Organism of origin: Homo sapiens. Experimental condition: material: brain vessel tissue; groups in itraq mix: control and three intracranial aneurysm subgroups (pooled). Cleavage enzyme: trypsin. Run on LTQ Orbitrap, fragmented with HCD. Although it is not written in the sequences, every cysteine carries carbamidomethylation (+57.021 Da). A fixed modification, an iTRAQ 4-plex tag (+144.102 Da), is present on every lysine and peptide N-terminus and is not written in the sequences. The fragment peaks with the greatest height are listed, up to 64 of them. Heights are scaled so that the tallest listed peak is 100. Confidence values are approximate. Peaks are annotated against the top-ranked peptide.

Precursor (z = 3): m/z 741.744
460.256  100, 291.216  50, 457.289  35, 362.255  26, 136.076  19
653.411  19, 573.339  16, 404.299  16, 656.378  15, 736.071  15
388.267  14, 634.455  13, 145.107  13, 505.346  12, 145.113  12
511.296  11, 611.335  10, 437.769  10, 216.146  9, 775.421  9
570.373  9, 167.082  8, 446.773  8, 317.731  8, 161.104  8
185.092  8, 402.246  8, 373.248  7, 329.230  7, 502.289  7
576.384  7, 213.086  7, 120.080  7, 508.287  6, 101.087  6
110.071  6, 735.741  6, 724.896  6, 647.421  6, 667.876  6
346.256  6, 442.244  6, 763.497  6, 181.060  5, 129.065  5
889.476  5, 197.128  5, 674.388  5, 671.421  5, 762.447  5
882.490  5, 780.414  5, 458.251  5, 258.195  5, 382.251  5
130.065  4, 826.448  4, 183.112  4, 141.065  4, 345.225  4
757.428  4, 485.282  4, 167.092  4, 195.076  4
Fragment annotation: 291.22 [y(1)]; 362.26 [y(2)]; 634.46 [y(3)]; 317.73 [y(3)²⁺]; 763.50 [y(4)]; 382.25 [y(4)²⁺]; 446.77 [y(5)²⁺]; 511.30 [y(6)²⁺]; 611.34 [y(8)²⁺]; 667.88 [y(9)²⁺]; 724.90 [y(10)²⁺]; 882.49 [y(13)²⁺]; 258.20 [b(1)]; 345.23 [b(2)]; 460.26 [b(3)]; 573.34 [b(4)]; 674.39 [b(5)]; 889.48 [b(7)]; 373.25 [y(4)-H2O²⁺]; 437.77 [y(5)-H2O²⁺]; 502.29 [y(6)-H2O²⁺]; 442.24 [b(3)-H2O]; 656.38 [b(5)-H2O]; 757.43 [b(6)-H2O]; 735.74 [precursor-H2O³⁺]; 736.07 [precursor-NH3³⁺]; 402.25 [internal-EK]
Possible peptides:
* ISDLTTNLAEEEEKAK | confident
Molecular formula: C87[13C]9H163N22[15N]3O34; Calculated monoisotopic mass: 2222.2007 Da; Source protein: Myosin-11 (MYH11, P35749); Protein positions: 1008-1023; Order taken from the database: A9-E10